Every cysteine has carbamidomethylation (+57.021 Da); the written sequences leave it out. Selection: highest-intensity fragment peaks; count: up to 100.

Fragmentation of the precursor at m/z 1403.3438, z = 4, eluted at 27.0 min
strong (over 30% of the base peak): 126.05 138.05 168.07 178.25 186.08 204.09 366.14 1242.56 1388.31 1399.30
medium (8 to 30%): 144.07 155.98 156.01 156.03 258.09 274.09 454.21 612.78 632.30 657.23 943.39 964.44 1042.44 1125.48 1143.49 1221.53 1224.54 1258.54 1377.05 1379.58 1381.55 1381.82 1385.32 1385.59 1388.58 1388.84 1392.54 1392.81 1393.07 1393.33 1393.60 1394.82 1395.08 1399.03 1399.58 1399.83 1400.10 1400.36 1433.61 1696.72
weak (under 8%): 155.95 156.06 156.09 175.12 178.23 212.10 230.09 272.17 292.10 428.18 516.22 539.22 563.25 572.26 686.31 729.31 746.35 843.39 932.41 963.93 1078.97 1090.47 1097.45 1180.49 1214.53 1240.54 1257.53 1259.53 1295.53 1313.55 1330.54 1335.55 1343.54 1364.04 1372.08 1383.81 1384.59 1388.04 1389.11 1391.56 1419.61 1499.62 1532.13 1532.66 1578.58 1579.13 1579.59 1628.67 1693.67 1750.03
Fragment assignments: nothing assigned
Ranking: unknown
Observed mass: 5609.346 Da

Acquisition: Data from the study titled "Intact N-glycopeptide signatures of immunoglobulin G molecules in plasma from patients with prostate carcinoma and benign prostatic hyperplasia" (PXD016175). Sample conditions: organism: Homo sapiens; material: blood plasma, purified IgG; clinical group: benign prostatic hyperplasia; extract: HILIC N-glycopeptide enrichment. Enzymatic digestion was performed using trypsin. Fragmentation was carried out by HCD, with Orbitrap Fusion Lumos as the instrument.